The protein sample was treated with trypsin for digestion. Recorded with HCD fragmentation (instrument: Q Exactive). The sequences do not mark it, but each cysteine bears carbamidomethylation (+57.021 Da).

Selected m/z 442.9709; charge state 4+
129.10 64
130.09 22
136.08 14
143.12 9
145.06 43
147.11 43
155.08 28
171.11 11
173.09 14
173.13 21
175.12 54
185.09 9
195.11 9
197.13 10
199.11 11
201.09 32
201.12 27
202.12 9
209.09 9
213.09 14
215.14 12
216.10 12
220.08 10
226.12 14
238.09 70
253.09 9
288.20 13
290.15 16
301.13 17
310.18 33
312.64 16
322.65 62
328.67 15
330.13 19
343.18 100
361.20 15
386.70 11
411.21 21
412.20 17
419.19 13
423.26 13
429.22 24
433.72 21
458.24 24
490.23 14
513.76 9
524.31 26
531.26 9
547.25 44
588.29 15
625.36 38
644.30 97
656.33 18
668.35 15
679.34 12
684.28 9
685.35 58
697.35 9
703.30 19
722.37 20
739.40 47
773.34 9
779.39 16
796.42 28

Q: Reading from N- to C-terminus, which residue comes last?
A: Arginine, written R.

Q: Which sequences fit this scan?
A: KYHPDINKEPGAEDR
Conf.: near certain, 99%

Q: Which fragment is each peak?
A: 136.08 [imm(Y)] | 175.12 [y1] | 226.12 [PGA internal] | 290.15 [y2] | 312.64 [b5-NH3++] | 322.65 [y6++] | 411.21 [b3-H2O] | 412.20 [b3-NH3] | 419.19 [y3] | 429.22 [b3] | 490.23 [y4] | 547.25 [y5] | 644.30 [y6] | 697.35 [PDINKE internal] | 773.34 [y7]